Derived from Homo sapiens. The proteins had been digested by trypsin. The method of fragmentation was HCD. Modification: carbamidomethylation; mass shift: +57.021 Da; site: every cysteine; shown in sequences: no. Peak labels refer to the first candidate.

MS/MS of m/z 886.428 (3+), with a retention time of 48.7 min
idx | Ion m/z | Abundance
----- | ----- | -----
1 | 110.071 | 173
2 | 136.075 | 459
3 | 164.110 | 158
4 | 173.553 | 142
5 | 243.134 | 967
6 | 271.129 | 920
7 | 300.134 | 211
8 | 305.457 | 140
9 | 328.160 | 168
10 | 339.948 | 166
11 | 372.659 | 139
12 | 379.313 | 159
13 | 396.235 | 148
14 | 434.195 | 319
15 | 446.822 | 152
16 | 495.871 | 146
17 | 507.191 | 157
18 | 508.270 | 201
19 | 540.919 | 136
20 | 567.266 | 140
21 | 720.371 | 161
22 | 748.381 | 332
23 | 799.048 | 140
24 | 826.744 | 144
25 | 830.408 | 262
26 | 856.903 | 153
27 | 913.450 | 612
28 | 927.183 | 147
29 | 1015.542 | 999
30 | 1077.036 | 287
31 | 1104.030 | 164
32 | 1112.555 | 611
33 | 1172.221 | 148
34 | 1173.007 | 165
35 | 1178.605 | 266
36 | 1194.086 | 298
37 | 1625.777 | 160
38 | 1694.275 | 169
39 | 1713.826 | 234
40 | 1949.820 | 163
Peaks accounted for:
y9: 1015.542
a2: 243.134
b2: 271.129
y17++: 913.450
y21++: 1112.555
immonium Y: 136.075
y6: 748.381
b3: 434.195
y22++: 1194.086
y20++: 1077.036
y10: 1178.605
ANN internal: 300.134
y9++: 508.270
y21-NH3++: 1104.030
y15: 1625.777
y16++: 856.903
Peptide call: (+42.01)-DLYANNVLSGGTTMYPGIADRMQK
Confidence in the match: 90%
Explained intensity: 64% | Cleavages seen: 9 of 23 | Measured neutral mass: 2656.262 Da | Order taken from the database: D1-L2, N5-V7, G10-M14, P16-I18, A19-K24